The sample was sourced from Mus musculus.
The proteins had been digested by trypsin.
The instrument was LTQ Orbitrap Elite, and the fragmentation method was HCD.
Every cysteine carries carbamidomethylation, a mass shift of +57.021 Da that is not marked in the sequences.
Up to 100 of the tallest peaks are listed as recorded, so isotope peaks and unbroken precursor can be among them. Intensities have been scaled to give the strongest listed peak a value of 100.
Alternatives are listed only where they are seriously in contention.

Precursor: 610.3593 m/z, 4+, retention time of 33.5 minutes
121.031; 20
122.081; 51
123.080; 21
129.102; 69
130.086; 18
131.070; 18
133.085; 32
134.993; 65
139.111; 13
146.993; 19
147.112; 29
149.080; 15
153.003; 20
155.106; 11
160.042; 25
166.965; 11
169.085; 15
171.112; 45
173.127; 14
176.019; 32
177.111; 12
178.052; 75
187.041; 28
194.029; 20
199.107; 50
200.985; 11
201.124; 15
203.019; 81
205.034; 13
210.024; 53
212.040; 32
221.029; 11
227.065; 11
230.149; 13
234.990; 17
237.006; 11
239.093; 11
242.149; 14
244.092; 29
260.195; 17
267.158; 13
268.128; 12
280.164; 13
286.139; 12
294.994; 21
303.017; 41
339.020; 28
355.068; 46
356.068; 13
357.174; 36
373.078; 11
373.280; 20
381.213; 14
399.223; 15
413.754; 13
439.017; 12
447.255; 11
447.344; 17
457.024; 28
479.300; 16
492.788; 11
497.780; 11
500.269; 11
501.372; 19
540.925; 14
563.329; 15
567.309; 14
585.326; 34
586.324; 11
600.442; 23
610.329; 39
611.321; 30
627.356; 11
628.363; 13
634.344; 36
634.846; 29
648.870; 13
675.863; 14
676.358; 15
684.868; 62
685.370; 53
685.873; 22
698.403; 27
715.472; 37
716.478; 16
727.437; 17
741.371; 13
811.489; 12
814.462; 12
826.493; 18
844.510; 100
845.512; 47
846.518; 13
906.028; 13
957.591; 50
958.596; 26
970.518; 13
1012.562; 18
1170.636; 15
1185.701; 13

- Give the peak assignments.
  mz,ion
844.51,y7
129.10,y1-H2O
684.87,b13²⁺
685.37,b13²⁺+i
199.11,b2
957.59,y8
845.51,y7+i
171.11,a2
715.47,y6
357.17,int(LQD)
147.11,y1
958.60,y8+i
600.44,y5
685.87,b13²⁺+2i
373.28,y3
501.37,y4
130.09,y1-NH3
1012.56,b10
826.49,y7-H2O
260.20,y2
479.30,y8²⁺
716.48,y6+i
563.33,b11²⁺
676.36,b13-NH3²⁺
399.22,b4
675.86,b13-H2O²⁺
381.21,b4-H2O
1185.70,y10
413.75,y7-H2O²⁺
628.36,b6
906.03,y16²⁺
846.52,y7+2i
648.87,y11-NH3²⁺
268.13,b3-H2O
286.14,b3
627.36,b12²⁺
497.78,b10-H2O²⁺
500.27,b5

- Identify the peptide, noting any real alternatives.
  TPSLTKPTSVLQDLIEDVKILK [99%]

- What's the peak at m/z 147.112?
  m/z 147.112 = y1; the last residue (K), charge 1+.

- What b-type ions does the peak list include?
  b2, b3, b4, b5, b6, b10, b11, b12 and b13.

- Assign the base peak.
  That's y7 at m/z 844.510, in other words the last 7 residues (EDVKILK), charge 1+.